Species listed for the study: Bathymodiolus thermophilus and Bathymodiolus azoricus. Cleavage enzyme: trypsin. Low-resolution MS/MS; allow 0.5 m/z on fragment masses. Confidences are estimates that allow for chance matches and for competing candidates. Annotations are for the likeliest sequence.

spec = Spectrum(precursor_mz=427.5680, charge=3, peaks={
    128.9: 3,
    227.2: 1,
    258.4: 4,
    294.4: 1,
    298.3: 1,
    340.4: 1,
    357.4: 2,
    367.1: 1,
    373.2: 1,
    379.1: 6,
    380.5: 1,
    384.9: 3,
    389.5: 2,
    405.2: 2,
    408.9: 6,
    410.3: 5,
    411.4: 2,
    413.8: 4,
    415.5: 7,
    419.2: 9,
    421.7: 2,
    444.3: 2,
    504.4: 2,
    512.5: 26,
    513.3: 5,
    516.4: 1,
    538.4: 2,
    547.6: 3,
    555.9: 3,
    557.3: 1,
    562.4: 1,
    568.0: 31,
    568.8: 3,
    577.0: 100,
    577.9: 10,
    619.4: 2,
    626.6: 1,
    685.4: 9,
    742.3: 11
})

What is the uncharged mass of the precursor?
1279.682 Da [(m/z − 1.00728) × 3].

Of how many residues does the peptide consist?
Peptide length = 11 residues.

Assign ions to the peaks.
{"y9++": 577.0, "b10++": 568.0, "y8++": 512.5, "y10+++": 408.9, "b7++": 389.5}

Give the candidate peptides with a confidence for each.
GAEYKIDFLPK [almost certain, 99%]

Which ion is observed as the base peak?
mz=577.0; ion=y9++; description=the last 9 residues (EYKIDFLPK), charge 2+

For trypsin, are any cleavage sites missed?
1 missed, following K5.

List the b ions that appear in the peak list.
b7 and b10.